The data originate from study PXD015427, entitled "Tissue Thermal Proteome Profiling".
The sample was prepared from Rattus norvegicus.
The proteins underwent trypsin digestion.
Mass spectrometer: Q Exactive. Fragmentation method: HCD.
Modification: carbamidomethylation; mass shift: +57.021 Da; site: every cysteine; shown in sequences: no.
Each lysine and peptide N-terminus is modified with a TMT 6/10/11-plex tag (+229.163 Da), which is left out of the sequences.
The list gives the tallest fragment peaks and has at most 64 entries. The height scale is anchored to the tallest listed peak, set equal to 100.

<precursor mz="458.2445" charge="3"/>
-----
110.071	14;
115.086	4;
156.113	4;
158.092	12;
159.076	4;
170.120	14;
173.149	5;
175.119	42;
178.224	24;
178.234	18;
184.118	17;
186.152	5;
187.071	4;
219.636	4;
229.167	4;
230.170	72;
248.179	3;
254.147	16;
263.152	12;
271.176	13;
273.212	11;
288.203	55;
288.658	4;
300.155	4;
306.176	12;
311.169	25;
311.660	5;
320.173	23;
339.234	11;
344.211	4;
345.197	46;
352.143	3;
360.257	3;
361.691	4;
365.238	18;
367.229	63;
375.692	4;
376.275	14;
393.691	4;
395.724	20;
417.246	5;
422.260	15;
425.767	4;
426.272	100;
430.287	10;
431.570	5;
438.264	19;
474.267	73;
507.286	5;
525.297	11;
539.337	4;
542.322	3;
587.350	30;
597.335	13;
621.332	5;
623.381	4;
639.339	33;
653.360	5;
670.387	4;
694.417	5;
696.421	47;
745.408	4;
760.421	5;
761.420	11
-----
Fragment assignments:
175.119	y1 +R
288.203	y2 +L
417.246	y3 +E
474.267	y4 +G
587.350	y5 +L
367.229	b1 +H
184.118	b1++
438.264	b2 +A
219.636	b2++
525.297	b3 +S
263.152	b3++
639.339	b4 +N
320.173	b4++
393.691	b5++ +M[Oxidation]
158.092	y1-NH3
271.176	y2-NH3
670.387	y6-CH4SO
507.286	b3-H2O
254.147	b3-H2O++
621.332	b4-H2O
311.169	b4-H2O++
311.660	b4-NH3++
339.234	a1
159.076	internal AS
187.071	internal GE
300.155	internal LGE
110.071	H immonium
230.170	whole tag
Peptide: HASNM[Oxidation]LGELR, confident, 99%
Mods: oxidation on M5
Calculated mass: 1371.7132 Da
Protein match: Vacuolar protein sorting-associated protein 35 (Vps35, A0A8I6AI89)
Location: 45-54
Protein's organism: Rattus norvegicus
Observed mass: 1371.712 Da
Residues whose order the peaks leave open: none